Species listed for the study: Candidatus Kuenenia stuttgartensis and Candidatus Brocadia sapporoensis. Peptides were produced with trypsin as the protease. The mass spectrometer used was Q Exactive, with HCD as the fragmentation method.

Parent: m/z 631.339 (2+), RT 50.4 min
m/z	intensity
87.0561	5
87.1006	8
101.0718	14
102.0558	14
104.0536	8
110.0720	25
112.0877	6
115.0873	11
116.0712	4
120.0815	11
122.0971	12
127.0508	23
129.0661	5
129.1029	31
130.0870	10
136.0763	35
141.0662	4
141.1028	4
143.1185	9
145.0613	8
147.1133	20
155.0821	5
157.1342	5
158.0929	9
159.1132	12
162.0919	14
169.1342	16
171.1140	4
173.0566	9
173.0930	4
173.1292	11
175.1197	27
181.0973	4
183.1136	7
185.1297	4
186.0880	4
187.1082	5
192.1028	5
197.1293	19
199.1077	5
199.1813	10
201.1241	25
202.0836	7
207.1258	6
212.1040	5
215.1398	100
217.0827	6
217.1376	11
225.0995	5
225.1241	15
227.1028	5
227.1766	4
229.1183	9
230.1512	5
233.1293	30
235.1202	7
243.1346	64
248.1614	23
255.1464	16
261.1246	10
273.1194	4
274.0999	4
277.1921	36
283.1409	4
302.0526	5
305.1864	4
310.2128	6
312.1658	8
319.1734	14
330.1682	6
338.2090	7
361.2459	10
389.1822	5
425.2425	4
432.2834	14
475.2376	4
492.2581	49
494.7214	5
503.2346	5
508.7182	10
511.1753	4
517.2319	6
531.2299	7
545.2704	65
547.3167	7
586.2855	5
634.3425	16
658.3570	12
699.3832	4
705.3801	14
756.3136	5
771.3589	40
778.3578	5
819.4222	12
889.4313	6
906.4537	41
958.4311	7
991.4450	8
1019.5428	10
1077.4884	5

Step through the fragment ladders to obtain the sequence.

For the precursor at m/z 631.339 in charge state 2+, the neutral mass is 1260.663 Da.

In the y series, reading runs from the C-terminus and begins at water plus a proton (19.018):
y1 147.1133: +128.0955 = K
y2 248.1614: +101.0481 = T
y3 361.2459: +113.0845 = L/I
y4 432.2834: +71.0375 = A
y6 634.3425: +202.0591 = a gap consistent with A + M, or D + S
y7 705.3801: +71.0376 = A
y8 819.4222: +114.0421 = N
y9 906.4537: +87.0315 = S
y10 1019.5428: +113.0891 = L/I
Subtract the last y ion from the whole peptide (MH+): 242.13 = a gap consistent with E + L/I, or K + N

These singly charged ions give only part of the sequence: [242.13]LSNA[202.0591]ALTK. Mass does not tell L from I, so L stands for either.

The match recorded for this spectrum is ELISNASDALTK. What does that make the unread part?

EL weighs 242.127, for the gap of 242.13.
SD weighs 202.059, for the gap of 202.0591.
Calculated mass 1260.656 Da; observed 1260.663 Da.

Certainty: 0.99
Annotation: 147.1133 [y1] | 248.1614 [y2] | 361.2459 [y3] | 432.2834 [y4] | 634.3425 [y6] | 705.3801 [y7] | 819.4222 [y8] | 906.4537 [y9] | 1019.5428 [y10] | 243.1346 [b2] | 129.1029 [y1-H2O] | 130.0870 [y1-NH3] | 230.1512 [y2-H2O] | 889.4313 [y9-NH3] | 225.1241 [b2-H2O] | 338.2090 [b3-H2O] | 425.2425 [b4-H2O] | 102.0558 [a1] | 215.1398 [a2] | 273.1194 [internal SNA] | 87.0561 [imm(N)]